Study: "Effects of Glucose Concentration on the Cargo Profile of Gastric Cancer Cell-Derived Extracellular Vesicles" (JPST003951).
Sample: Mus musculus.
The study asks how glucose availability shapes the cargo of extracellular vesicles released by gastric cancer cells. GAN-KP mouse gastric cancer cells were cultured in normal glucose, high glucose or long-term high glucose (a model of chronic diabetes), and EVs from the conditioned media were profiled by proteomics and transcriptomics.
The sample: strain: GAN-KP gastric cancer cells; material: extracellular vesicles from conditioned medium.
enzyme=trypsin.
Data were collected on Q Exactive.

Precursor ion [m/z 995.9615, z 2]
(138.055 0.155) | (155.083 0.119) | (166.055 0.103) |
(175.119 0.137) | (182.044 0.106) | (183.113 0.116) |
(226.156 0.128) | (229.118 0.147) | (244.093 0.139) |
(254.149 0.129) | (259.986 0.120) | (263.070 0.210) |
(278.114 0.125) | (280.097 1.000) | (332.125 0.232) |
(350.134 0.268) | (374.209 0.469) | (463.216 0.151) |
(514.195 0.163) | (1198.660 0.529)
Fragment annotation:
- y1, 166.055
- LD internal, 229.118
- DQ internal, 244.093
- y2-NH3, 263.070
- YN internal, 278.114
- y2, 280.097
- b3-H2O, 332.125
- b3, 350.134
- PIY internal, 374.209
- b4, 463.216
- y4, 514.195
Assignment: DSFLADQLDPIYVAYNM[+15.9949], 0.90
PTMs: oxidation on M17
Elemental formula: C90H131N19O30S
Precursor mass error: +2.7 ppm
Bond coverage: 5 of 16
Source protein: Disco-interacting protein 2 homolog B (Dip2b, Q3UH60)
Location: 1558-1574
Organism: Mus musculus
Observed mass: 1989.908 Da
Residues whose order the peaks leave open: D1-F3, A5-V13, A14-Y15